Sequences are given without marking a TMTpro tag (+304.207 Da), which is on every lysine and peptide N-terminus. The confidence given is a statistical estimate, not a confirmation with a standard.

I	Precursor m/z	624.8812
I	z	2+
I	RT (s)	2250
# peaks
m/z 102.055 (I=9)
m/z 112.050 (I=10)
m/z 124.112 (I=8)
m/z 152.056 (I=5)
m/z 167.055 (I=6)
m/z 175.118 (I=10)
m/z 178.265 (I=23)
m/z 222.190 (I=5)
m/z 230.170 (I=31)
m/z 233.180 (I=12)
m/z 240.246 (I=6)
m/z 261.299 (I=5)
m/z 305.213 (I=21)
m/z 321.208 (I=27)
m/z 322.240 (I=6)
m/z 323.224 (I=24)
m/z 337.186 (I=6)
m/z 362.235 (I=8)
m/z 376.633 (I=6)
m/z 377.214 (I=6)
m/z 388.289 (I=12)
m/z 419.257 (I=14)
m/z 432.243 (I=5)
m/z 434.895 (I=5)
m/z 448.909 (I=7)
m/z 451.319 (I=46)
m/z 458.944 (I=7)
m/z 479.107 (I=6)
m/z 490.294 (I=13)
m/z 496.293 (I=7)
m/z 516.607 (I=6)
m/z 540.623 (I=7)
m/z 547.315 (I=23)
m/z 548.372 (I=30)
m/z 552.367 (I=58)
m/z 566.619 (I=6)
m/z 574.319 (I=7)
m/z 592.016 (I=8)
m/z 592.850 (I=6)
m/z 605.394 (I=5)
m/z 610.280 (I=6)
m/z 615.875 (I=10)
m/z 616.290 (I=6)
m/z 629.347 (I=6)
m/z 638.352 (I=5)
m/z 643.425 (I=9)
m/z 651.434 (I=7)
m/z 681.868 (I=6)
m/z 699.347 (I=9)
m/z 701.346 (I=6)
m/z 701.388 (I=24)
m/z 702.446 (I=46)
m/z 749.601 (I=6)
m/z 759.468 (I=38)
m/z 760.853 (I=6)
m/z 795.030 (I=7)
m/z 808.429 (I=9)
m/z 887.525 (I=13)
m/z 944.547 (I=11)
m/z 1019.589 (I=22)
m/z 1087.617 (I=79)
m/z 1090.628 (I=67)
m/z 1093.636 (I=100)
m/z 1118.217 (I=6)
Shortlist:
- GGQPGPK (prob. 98%)
Modifications: only the fixed ones; Explained intensity: 24%; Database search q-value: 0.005
Peak annotations:
mz,ion
451.32,y1
702.45,y4
548.37,y2
701.39,b5
547.32,b3
305.21,tag ion
419.26,b2
887.53,y6
615.88,precursor-18^2+
362.24,b1
605.39,y3

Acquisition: Sample details: fraction: 1. The digestion used trypsin. Dissociation method: HCD.